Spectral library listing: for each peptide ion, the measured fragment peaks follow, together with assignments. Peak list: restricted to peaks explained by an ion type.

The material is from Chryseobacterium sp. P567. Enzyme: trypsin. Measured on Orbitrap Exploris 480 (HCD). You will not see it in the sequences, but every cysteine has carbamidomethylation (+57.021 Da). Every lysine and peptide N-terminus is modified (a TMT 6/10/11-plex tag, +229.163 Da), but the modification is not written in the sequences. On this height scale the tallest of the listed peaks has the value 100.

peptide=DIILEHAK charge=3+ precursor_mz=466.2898
> m/z 826.496: 4 [y(5)]
> m/z 813.491: 43 [b(5)]
> m/z 785.496: 6 [a(5)]
> m/z 713.414: 11 [y(4)]
> m/z 695.403: 5 [y(4)-H2O]
> m/z 684.449: 39 [b(4)]
> m/z 656.455: 4 [a(4)]
> m/z 584.372: 25 [y(3)]
> m/z 571.365: 69 [b(3)]
> m/z 543.370: 6 [a(3)]
> m/z 511.298: 2 [b(7)++]
> m/z 475.779: 9 [b(6)++]
> m/z 461.781: 2 [y(6)-NH3++]
> m/z 458.281: 46 [b(2)]
> m/z 447.313: 90 [y(2)]
> m/z 430.286: 10 [a(2)]
> m/z 413.752: 2 [y(5)++]
> m/z 380.194: 1 [internal-LEH]
> m/z 376.276: 37 [y(1)]
> m/z 357.211: 2 [y(4)++]
> m/z 348.206: 7 [y(4)-H2O++]
> m/z 345.197: 16 [b(1)]
> m/z 292.690: 39 [y(3)++]
> m/z 267.109: 5 [internal-EH]
> m/z 249.098: 5 [internal-EH-H2O]
> m/z 243.134: 1 [internal-LE]
> m/z 239.114: 1 [internal-EH-CO]
> m/z 230.170: 12 [tag ion]
> m/z 227.175: 1 [internal-II]
> m/z 215.647: 1 [y(2)-NH3++]
> m/z 215.139: 1 [internal-LE-CO]
> m/z 209.103: 6 [internal-HA]
> m/z 181.108: 3 [internal-HA-CO]
> m/z 110.071: 100 [H immonium]
Match probability: 99%

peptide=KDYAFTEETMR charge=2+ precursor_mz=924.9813
> m/z 1543.802: 10 [b(9)]
> m/z 1442.760: 29 [b(8)]
> m/z 1313.713: 23 [b(7)]
> m/z 1262.536: 32 [y(10)]
> m/z 1245.508: 8 [y(10)-NH3]
> m/z 1184.673: 8 [b(6)]
> m/z 1147.507: 100 [y(9)]
> m/z 1083.620: 17 [b(5)]
> m/z 984.445: 14 [y(8)]
> m/z 936.552: 14 [b(4)]
> m/z 916.469: 65 [parent-NH3++]
> m/z 915.977: 40 [parent-H2O++]
> m/z 913.404: 9 [y(7)]
> m/z 865.515: 12 [b(3)]
> m/z 772.405: 46 [b(9)++]
> m/z 763.398: 26 [b(9)-H2O++]
> m/z 721.881: 49 [b(8)++]
> m/z 702.454: 88 [b(2)]
> m/z 665.292: 9 [y(5)]
> m/z 657.361: 31 [b(7)++]
> m/z 592.839: 13 [b(6)++]
> m/z 587.428: 34 [b(1)]
> m/z 559.431: 12 [a(1)]
> m/z 542.318: 11 [b(5)++]
> m/z 536.248: 36 [y(4)]
> m/z 407.207: 38 [y(3)]
> m/z 390.181: 8 [y(3)-NH3]
> m/z 306.160: 11 [y(2)]
> m/z 289.133: 8 [y(2)-NH3]
> m/z 230.170: 66 [tag ion]
> m/z 175.119: 69 [y(1)]
> m/z 158.092: 8 [y(1)-NH3]
> m/z 112.087: 8 [R-NH3 immonium]
Match probability: 99%

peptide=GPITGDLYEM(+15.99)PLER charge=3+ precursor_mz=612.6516
> m/z 1174.569: 2 [y(10)-CH4SO]
> m/z 1046.571: 3 [b(8)]
> m/z 1018.570: 2 [a(8)]
> m/z 1002.525: 3 [y(8)-CH4SO]
> m/z 953.439: 9 [y(7)]
> m/z 889.440: 26 [y(7)-CH4SO]
> m/z 883.507: 25 [b(7)]
> m/z 855.511: 4 [a(7)]
> m/z 790.375: 15 [y(6)]
> m/z 772.363: 2 [y(6)-H2O]
> m/z 770.424: 100 [b(6)]
> m/z 752.415: 2 [b(6)-H2O]
> m/z 726.378: 31 [y(6)-CH4SO]
> m/z 661.334: 14 [y(5)]
> m/z 655.397: 5 [b(5)]
> m/z 597.335: 16 [y(5)-CH4SO]
> m/z 591.318: 2 [parent-CH4SO+++]
> m/z 514.298: 41 [y(4)]
> m/z 497.328: 36 [b(3)]
> m/z 497.274: 6 [y(4)-NH3]
> m/z 469.334: 10 [a(3)]
> m/z 440.149: 2 [internal-YEM(+15.99)]
> m/z 417.245: 3 [y(3)]
> m/z 384.244: 3 [b(2)]
> m/z 340.188: 2 [internal-PLE]
> m/z 304.161: 4 [y(2)]
> m/z 293.113: 5 [internal-YE]
> m/z 287.191: 8 [b(1)]
> m/z 274.103: 13 [internal-TGD]
> m/z 265.118: 4 [internal-YE-CO]
> m/z 257.653: 3 [y(4)++]
> m/z 230.170: 4 [tag ion]
> m/z 211.144: 2 [internal-PI]
> m/z 183.149: 4 [internal-PI-CO]
> m/z 175.119: 14 [y(1)]
> m/z 159.076: 2 [internal-TG]
> m/z 136.076: 61 [Y immonium]
Match probability: 99%

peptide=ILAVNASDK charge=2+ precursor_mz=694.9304
> m/z 1046.603: 52 [y(8)]
> m/z 1029.580: 2 [y(8)-NH3]
> m/z 1013.582: 26 [b(8)]
> m/z 996.563: 2 [b(8)-NH3]
> m/z 933.519: 40 [y(7)]
> m/z 898.557: 6 [b(7)]
> m/z 862.482: 29 [y(6)]
> m/z 811.522: 13 [b(6)]
> m/z 783.528: 2 [a(6)]
> m/z 763.414: 42 [y(5)]
> m/z 746.388: 6 [y(5)-NH3]
> m/z 740.486: 21 [b(5)]
> m/z 712.494: 2 [a(5)]
> m/z 686.417: 15 [parent-NH3++]
> m/z 685.924: 8 [parent-H2O++]
> m/z 649.372: 19 [y(4)]
> m/z 626.444: 31 [b(4)]
> m/z 598.448: 4 [a(4)]
> m/z 578.334: 20 [y(3)]
> m/z 527.375: 56 [b(3)]
> m/z 499.381: 5 [a(3)]
> m/z 491.303: 9 [y(2)]
> m/z 456.338: 49 [b(2)]
> m/z 428.343: 5 [a(2)]
> m/z 376.276: 71 [y(1)]
> m/z 343.254: 65 [b(1)]
> m/z 315.259: 39 [a(1)]
> m/z 230.170: 100 [tag ion]
> m/z 185.128: 2 [internal-LA]
> m/z 157.133: 1 [internal-LA-CO]
Match probability: 99%

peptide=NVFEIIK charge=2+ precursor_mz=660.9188
> m/z 977.623: 16 [y(6)]
> m/z 945.559: 20 [b(6)]
> m/z 878.555: 40 [y(5)]
> m/z 832.475: 38 [b(5)]
> m/z 804.481: 6 [a(5)]
> m/z 731.486: 20 [y(4)]
> m/z 719.391: 53 [b(4)]
> m/z 691.395: 7 [a(4)]
> m/z 652.403: 17 [parent-NH3++]
> m/z 602.447: 22 [y(3)]
> m/z 590.350: 16 [b(3)]
> m/z 489.360: 30 [y(2)]
> m/z 443.281: 37 [b(2)]
> m/z 415.287: 23 [a(2)]
> m/z 376.276: 58 [y(1)]
> m/z 344.213: 45 [b(1)]
> m/z 316.218: 7 [a(1)]
> m/z 230.170: 100 [tag ion]
> m/z 120.081: 51 [F immonium]
Match probability: 99%

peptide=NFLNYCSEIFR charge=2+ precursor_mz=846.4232
> m/z 1370.660: 13 [b(9)]
> m/z 1348.634: 36 [y(10)]
> m/z 1257.576: 44 [b(8)]
> m/z 1240.552: 9 [b(8)-NH3]
> m/z 1229.579: 11 [a(8)]
> m/z 1201.567: 36 [y(9)]
> m/z 1128.533: 13 [b(7)]
> m/z 1110.524: 6 [b(7)-H2O]
> m/z 1088.482: 44 [y(8)]
> m/z 1071.453: 9 [y(8)-NH3]
> m/z 1041.503: 17 [b(6)]
> m/z 1013.508: 7 [a(6)]
> m/z 974.439: 22 [y(7)]
> m/z 881.470: 33 [b(5)]
> m/z 853.478: 9 [a(5)]
> m/z 837.911: 52 [parent-NH3++]
> m/z 837.417: 9 [parent-H2O++]
> m/z 811.375: 15 [y(6)]
> m/z 718.407: 58 [b(4)]
> m/z 651.346: 12 [y(5)]
> m/z 604.365: 38 [b(3)]
> m/z 576.370: 10 [a(3)]
> m/z 491.281: 55 [b(2)]
> m/z 463.284: 33 [a(2)]
> m/z 435.271: 30 [y(3)]
> m/z 418.245: 8 [y(3)-NH3]
> m/z 377.112: 10 [internal-CSE]
> m/z 344.213: 67 [b(1)]
> m/z 322.187: 13 [y(2)]
> m/z 316.218: 21 [a(1)]
> m/z 305.161: 24 [y(2)-NH3]
> m/z 230.170: 100 [tag ion]
> m/z 175.119: 73 [y(1)]
> m/z 158.092: 13 [y(1)-NH3]
> m/z 136.076: 28 [Y immonium]
> m/z 133.043: 10 [C(cam) immonium]
> m/z 120.081: 26 [F immonium]
Match probability: 99%